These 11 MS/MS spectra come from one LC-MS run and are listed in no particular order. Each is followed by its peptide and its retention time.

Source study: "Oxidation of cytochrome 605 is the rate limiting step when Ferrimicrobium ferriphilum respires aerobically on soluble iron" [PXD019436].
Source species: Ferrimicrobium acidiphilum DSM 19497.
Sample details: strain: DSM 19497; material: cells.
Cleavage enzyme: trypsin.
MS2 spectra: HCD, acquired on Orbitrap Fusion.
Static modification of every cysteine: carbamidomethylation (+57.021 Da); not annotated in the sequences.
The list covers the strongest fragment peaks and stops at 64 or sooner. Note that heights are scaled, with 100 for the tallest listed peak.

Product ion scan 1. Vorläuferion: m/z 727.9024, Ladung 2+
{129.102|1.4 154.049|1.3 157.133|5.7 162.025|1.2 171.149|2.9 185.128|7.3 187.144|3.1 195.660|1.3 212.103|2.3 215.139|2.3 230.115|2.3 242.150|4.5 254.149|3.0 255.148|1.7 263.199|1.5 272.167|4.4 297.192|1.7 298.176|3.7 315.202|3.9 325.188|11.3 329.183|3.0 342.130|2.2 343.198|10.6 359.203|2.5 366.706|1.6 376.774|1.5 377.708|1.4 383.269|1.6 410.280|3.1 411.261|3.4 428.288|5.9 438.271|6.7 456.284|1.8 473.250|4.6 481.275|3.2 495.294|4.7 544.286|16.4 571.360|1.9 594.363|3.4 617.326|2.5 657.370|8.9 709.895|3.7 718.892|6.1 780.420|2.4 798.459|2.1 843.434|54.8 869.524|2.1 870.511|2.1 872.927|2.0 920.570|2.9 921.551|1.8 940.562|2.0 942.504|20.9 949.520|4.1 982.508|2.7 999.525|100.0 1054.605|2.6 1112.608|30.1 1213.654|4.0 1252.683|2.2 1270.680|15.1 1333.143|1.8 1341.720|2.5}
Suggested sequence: LAGTLGVDALANSPR - firm, 99%
Peak labels: [(157.133, "a2+"), (185.128, "b2+"), (187.144, "internal TL-CO"), (212.103, "internal AGT-H2O"), (215.139, "internal TL"), (230.115, "internal AGT"), (242.150, "b3+"), (255.148, "y2-NH3+"), (315.202, "a4+"), (325.188, "b4-H2O+"), (329.183, "internal GTLG"), (343.198, "b4+"), (359.203, "y3+"), (428.288, "a5+"), (438.271, "b5-H2O+"), (456.284, "b5+"), (473.250, "y4+"), (495.294, "b6-H2O+"), (544.286, "y5+"), (594.363, "b7-H2O+"), (657.370, "y6+"), (718.892, "prec-H2O++"), (780.420, "b9-H2O+"), (843.434, "y8+"), (942.504, "y9+"), (982.508, "y10-NH3+"), (999.525, "y10+"), (1112.608, "y11+"), (1213.654, "y12+"), (1252.683, "y13-H2O+"), (1270.680, "y13+"), (1341.720, "y14+")]
RT (min): 30.7

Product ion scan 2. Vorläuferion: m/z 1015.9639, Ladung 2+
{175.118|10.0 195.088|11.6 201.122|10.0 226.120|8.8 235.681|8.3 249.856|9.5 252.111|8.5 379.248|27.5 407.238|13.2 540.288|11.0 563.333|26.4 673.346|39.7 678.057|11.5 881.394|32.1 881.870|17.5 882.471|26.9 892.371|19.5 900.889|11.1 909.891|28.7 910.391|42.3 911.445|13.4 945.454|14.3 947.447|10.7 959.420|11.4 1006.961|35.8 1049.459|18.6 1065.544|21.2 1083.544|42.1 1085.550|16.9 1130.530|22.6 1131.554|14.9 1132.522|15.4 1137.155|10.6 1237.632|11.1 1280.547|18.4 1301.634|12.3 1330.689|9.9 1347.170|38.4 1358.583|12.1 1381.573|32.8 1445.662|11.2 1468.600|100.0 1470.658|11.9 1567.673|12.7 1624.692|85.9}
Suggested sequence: LVGHGVSTCATCDGFFFR - firm, 99%
Peak labels: [(175.118, "y1+"), (195.088, "internal GH"), (252.111, "internal GHG"), (379.248, "a4+"), (407.238, "b4+"), (563.333, "b6+"), (673.346, "y5+"), (881.394, "y15++"), (900.889, "y16-H2O++"), (909.891, "y16++"), (910.391, "y16++ iso1"), (911.445, "b9+"), (959.420, "y17++"), (1006.961, "prec-H2O++"), (1049.459, "y8+"), (1083.544, "b11+"), (1358.583, "b13+"), (1381.573, "y11+"), (1468.600, "y12+"), (1567.673, "y13+"), (1624.692, "y14+")]
RT (min): 37.5

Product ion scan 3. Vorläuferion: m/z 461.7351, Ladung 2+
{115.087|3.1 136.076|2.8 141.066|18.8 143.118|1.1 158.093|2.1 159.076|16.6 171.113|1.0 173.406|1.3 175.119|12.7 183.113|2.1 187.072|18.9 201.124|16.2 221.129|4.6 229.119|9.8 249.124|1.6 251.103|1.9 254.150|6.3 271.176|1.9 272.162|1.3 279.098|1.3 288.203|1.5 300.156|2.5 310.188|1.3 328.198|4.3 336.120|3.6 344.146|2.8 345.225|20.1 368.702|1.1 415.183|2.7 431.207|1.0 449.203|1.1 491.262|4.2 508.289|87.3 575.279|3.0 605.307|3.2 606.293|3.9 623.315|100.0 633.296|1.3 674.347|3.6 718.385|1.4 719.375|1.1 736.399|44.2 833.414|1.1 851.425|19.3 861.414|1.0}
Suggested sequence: ADIDYGLR - firm, 99%
Peak labels: [(136.076, "Y immonium"), (143.118, "internal GL-CO"), (158.093, "y1-NH3+"), (159.076, "a2+"), (171.113, "internal GL"), (175.119, "y1+"), (187.072, "b2+"), (201.124, "internal DI-CO"), (229.119, "internal DI"), (251.103, "internal DY-CO"), (271.176, "y2-NH3+"), (272.162, "a3+"), (279.098, "internal DY"), (288.203, "y2+"), (300.156, "b3+"), (328.198, "y3-NH3+"), (336.120, "internal DYG"), (344.146, "internal DID"), (345.225, "y3+"), (368.702, "y6++"), (415.183, "b4+"), (449.203, "internal IDYG"), (491.262, "y4-NH3+"), (508.289, "y4+"), (605.307, "y5-H2O+"), (606.293, "y5-NH3+"), (623.315, "y5+"), (718.385, "y6-H2O+"), (719.375, "y6-NH3+"), (736.399, "y6+"), (833.414, "y7-H2O+"), (851.425, "y7+")]
RT (min): 26.3

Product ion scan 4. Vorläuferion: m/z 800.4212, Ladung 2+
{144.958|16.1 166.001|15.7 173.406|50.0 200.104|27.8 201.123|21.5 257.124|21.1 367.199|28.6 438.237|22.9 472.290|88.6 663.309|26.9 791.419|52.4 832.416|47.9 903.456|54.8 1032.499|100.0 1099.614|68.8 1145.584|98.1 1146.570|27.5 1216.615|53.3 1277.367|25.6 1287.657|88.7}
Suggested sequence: QAIAAIEAGTSDPSLR - firm, 99%
Peak labels: [(200.104, "b2+"), (201.123, "internal SL"), (367.199, "b4-NH3+"), (438.237, "b5-NH3+"), (472.290, "y4+"), (791.419, "prec-H2O++"), (832.416, "y8+"), (903.456, "y9+"), (1032.499, "y10+"), (1145.584, "y11+"), (1216.615, "y12+"), (1287.657, "y13+")]
RT (min): 29.5

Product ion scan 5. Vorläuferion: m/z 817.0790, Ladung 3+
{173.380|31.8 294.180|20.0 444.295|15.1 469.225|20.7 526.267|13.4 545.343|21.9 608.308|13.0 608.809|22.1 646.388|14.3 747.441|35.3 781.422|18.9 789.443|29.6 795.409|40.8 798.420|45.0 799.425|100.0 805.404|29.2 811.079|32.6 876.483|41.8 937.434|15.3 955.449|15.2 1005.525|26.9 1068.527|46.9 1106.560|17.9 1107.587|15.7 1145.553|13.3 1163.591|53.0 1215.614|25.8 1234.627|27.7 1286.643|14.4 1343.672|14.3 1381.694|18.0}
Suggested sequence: ERPEQVESIFAGTEETTTGVIR - firm, 99%
Peak labels: [(444.295, "y4+"), (469.225, "b8-H2O++"), (545.343, "y5+"), (608.308, "b10++"), (608.809, "y12-H2O++"), (646.388, "y6+"), (747.441, "y7+"), (811.079, "prec-H2O+++"), (876.483, "y8+"), (937.434, "b8-H2O+"), (955.449, "b8+"), (1005.525, "y9+"), (1068.527, "b9+"), (1106.560, "y10+"), (1163.591, "y11+"), (1215.614, "b10+"), (1234.627, "y12+"), (1286.643, "b11+"), (1343.672, "b12+"), (1381.694, "y13+")]
RT (min): 33.8

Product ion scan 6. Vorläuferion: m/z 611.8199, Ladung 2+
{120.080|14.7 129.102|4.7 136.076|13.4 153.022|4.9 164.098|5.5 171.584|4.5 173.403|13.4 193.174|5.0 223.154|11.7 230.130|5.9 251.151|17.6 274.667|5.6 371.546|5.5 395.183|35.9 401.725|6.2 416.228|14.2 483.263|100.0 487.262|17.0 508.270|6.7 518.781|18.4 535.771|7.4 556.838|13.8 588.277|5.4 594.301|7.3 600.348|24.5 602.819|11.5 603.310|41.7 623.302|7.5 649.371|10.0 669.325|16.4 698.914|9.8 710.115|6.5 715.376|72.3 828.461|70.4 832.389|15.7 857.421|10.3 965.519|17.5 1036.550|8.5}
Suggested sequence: WAHLDIAGPSR - firm, 99%
Peak labels: [(223.154, "internal HL-CO"), (230.130, "a2+"), (251.151, "internal HL"), (395.183, "b3+"), (416.228, "y4+"), (483.263, "y9++"), (487.262, "y5+"), (508.270, "b4+"), (518.781, "y10++"), (600.348, "y6+"), (602.819, "prec-H2O++"), (603.310, "prec-NH3++"), (623.302, "b5+"), (715.376, "y7+"), (828.461, "y8+"), (965.519, "y9+"), (1036.550, "y10+")]
RT (min): 27.1

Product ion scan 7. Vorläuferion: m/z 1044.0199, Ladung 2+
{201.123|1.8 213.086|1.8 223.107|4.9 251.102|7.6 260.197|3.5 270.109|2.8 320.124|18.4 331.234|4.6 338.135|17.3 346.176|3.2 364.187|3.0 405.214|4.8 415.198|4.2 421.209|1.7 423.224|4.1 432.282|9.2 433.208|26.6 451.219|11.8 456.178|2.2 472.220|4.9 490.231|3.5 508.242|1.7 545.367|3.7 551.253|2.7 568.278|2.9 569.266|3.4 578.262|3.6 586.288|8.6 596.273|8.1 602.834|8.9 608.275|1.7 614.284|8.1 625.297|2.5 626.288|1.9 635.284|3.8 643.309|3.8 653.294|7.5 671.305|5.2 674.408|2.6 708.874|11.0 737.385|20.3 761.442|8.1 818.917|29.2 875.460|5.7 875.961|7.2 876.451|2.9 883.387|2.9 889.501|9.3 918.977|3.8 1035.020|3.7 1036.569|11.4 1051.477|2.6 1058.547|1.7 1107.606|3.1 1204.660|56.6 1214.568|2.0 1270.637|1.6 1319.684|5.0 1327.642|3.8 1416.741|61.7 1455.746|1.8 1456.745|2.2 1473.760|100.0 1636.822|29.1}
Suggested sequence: SYSLYGPDPAFQSEITALK - firm, 99%
Peak labels: [(201.123, "internal SL"), (213.086, "internal PD"), (223.107, "a2+"), (251.102, "b2+"), (260.197, "y2+"), (270.109, "internal GPD"), (320.124, "b3-H2O+"), (331.234, "y3+"), (338.135, "b3+"), (346.176, "internal YSL-H2O"), (364.187, "internal YSL"), (421.209, "internal SLYG"), (423.224, "a4+"), (432.282, "y4+"), (433.208, "b4-H2O+"), (451.219, "b4+"), (545.367, "y5+"), (586.288, "a5+"), (596.273, "b5-H2O+"), (602.834, "y11++"), (614.284, "b5+"), (643.309, "a6+"), (653.294, "b6-H2O+"), (671.305, "b6+"), (674.408, "y6+"), (708.874, "y13++"), (737.385, "y14++"), (761.442, "y7+"), (818.917, "y15++"), (875.460, "y16++"), (875.961, "y16++ iso1"), (883.387, "b8+"), (889.501, "y8+"), (918.977, "y17++"), (1035.020, "prec-H2O++"), (1036.569, "y9+"), (1051.477, "b10+"), (1107.606, "y10+"), (1204.660, "y11+"), (1319.684, "y12+"), (1416.741, "y13+"), (1455.746, "y14-H2O+"), (1456.745, "y14-NH3+"), (1473.760, "y14+"), (1636.822, "y15+")]
RT (min): 39.1

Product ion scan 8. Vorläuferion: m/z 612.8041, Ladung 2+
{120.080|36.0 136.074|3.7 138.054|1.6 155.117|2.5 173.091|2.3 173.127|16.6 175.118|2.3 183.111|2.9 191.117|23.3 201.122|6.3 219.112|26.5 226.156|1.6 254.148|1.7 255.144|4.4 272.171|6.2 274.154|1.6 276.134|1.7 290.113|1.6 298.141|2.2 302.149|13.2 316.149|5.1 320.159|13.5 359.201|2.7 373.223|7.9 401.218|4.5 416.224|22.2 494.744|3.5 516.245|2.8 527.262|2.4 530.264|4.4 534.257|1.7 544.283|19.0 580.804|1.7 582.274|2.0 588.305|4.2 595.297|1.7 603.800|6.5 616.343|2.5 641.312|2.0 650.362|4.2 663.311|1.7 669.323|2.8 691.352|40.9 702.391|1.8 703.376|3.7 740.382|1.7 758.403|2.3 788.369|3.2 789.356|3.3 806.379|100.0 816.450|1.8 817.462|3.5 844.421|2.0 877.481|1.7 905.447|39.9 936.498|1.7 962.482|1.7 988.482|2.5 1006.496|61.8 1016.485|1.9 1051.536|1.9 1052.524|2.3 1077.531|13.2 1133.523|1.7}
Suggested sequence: FATVDFQGSPR - firm, 99%
Peak labels: [(120.080, "F immonium"), (173.091, "internal AT"), (173.127, "internal TV-CO"), (175.118, "y1+"), (183.111, "internal TV-H2O"), (191.117, "a2+"), (201.122, "internal TV"), (219.112, "b2+"), (255.144, "y2-NH3+"), (272.171, "y2+"), (276.134, "internal FQ"), (298.141, "internal TVD-H2O"), (302.149, "b3-H2O+"), (316.149, "internal TVD"), (320.159, "b3+"), (359.201, "y3+"), (401.218, "b4-H2O+"), (416.224, "y4+"), (494.744, "y9-H2O++"), (516.245, "b5-H2O+"), (527.262, "y5-NH3+"), (530.264, "y10-H2O++"), (534.257, "b5+"), (544.283, "y5+"), (603.800, "prec-H2O++"), (663.311, "b6-H2O+"), (691.352, "y6+"), (788.369, "y7-H2O+"), (789.356, "y7-NH3+"), (806.379, "y7+"), (905.447, "y8+"), (988.482, "y9-H2O+"), (1006.496, "y9+"), (1077.531, "y10+")]
RT (min): 27.7

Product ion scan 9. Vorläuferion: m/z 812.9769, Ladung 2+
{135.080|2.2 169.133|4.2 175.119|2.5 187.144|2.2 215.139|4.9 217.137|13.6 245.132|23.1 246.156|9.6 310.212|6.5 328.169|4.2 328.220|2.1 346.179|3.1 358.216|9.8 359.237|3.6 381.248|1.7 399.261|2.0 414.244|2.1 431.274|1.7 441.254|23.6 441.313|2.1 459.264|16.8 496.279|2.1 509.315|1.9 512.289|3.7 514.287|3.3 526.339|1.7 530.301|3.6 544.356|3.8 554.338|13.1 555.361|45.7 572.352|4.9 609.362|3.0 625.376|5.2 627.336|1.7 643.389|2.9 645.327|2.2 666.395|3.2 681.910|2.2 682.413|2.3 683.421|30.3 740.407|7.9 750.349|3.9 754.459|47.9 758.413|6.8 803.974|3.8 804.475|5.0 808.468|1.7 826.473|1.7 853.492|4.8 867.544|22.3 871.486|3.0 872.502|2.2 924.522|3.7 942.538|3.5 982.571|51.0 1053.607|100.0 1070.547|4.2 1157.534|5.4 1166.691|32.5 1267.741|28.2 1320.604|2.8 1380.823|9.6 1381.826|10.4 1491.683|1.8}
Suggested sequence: LMLTIADLAQPVIAR - firm, 99%
Peak labels: [(175.119, "y1+"), (187.144, "internal LT-CO"), (215.139, "internal LT"), (217.137, "a2+"), (245.132, "b2+"), (246.156, "y2+"), (310.212, "internal PVI"), (328.169, "internal MLT-H2O"), (346.179, "internal MLT"), (358.216, "b3+"), (359.237, "y3+"), (381.248, "internal PVIA"), (399.261, "internal LTIA"), (441.254, "b4-H2O+"), (459.264, "b4+"), (544.356, "a5+"), (554.338, "b5-H2O+"), (555.361, "y5+"), (572.352, "b5+"), (625.376, "b6-H2O+"), (643.389, "b6+"), (666.395, "y6-NH3+"), (681.910, "y13-H2O++"), (682.413, "y13-H2O++ iso1"), (683.421, "y6+"), (740.407, "b7-H2O+"), (754.459, "y7+"), (758.413, "b7+"), (803.974, "prec-H2O++"), (804.475, "prec-H2O++ iso1"), (853.492, "b8-H2O+"), (867.544, "y8+"), (924.522, "b9-H2O+"), (942.538, "b9+"), (982.571, "y9+"), (1053.607, "y10+"), (1166.691, "y11+"), (1267.741, "y12+"), (1380.823, "y13+"), (1381.826, "y13+ iso1")]
RT (min): 44.2

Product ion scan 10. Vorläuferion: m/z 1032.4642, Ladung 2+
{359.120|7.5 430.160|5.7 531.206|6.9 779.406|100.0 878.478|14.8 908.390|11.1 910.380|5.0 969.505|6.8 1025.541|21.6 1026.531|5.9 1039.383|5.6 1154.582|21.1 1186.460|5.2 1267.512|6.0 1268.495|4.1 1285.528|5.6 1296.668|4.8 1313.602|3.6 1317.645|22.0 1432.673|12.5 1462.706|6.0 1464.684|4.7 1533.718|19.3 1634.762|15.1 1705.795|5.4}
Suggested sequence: DNEATTDYEFVPFSATTR - firm, 99%
Peak labels: [(359.120, "b3+"), (430.160, "b4+"), (531.206, "b5+"), (779.406, "y7+"), (878.478, "y8+"), (1025.541, "y9+"), (1039.383, "b9+"), (1154.582, "y10+"), (1186.460, "b10+"), (1267.512, "b11-H2O+"), (1268.495, "b11-NH3+"), (1285.528, "b11+"), (1317.645, "y11+"), (1432.673, "y12+"), (1533.718, "y13+"), (1634.762, "y14+"), (1705.795, "y15+")]
RT (min): 37.6

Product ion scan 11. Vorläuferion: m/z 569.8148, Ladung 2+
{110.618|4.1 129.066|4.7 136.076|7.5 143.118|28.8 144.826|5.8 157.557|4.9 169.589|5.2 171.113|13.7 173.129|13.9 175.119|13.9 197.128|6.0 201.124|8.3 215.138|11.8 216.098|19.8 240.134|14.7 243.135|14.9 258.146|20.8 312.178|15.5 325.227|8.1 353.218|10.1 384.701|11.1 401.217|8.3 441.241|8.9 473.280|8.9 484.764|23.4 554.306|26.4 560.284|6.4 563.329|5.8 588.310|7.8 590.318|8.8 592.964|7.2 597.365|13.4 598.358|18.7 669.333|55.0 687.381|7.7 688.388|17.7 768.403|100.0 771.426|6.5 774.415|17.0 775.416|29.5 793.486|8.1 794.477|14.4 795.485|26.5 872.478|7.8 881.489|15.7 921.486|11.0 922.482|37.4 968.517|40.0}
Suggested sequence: GLSIVDLEHR - firm, 99%
Peak labels: [(143.118, "a2+"), (171.113, "b2+"), (173.129, "internal LS-CO"), (175.119, "y1+"), (201.124, "internal LS"), (215.138, "internal LE-CO"), (240.134, "b3-H2O+"), (243.135, "internal LE"), (258.146, "b3+"), (312.178, "y2+"), (353.218, "b4-H2O+"), (384.701, "y6++"), (484.764, "y8++"), (554.306, "y4+"), (669.333, "y5+"), (768.403, "y6+"), (881.489, "y7+"), (968.517, "y8+")]
RT (min): 29.2